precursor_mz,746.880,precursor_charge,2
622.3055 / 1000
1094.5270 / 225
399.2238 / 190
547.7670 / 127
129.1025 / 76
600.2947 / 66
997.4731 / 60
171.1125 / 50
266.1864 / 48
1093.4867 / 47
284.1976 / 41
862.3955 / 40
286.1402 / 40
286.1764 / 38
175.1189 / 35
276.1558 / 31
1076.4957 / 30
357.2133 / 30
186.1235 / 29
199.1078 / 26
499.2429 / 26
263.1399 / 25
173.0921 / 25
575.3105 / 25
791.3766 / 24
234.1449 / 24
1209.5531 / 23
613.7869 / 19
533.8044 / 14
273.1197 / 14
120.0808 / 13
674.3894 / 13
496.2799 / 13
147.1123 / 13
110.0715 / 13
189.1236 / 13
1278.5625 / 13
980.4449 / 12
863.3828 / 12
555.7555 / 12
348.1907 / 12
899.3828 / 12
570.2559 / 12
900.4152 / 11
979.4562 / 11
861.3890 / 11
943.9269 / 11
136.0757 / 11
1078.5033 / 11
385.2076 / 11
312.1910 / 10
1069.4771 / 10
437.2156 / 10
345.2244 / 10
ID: [Acetyl]-KLDPPGGQFYNSK, 0.90
Mods: acetylation on the N-terminus | Calculated mass: 1491.7358 Da | Intensity explained: 37% | Bond coverage: 8 of 12 | Species: Homo sapiens
Peak labels:
  1094.5270 y10
  399.2238 b3
  547.7670 y10++
  129.1025 y1-H2O
  997.4731 y9
  171.1125 b1
  266.1864 b2-H2O
  284.1976 b2
  499.2429 y9++
  234.1449 y2
  1209.5531 y11
  120.0808 imm. F
  496.2799 b4
  147.1123 y1
  980.4449 y9-NH3
  348.1907 y3
  900.4152 y8
  979.4562 y9-H2O
  136.0757 imm. Y
  437.2156 internal PPGGQ

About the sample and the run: The material is from Homo sapiens. Digestion enzyme: trypsin. Method used for fragmentation: HCD.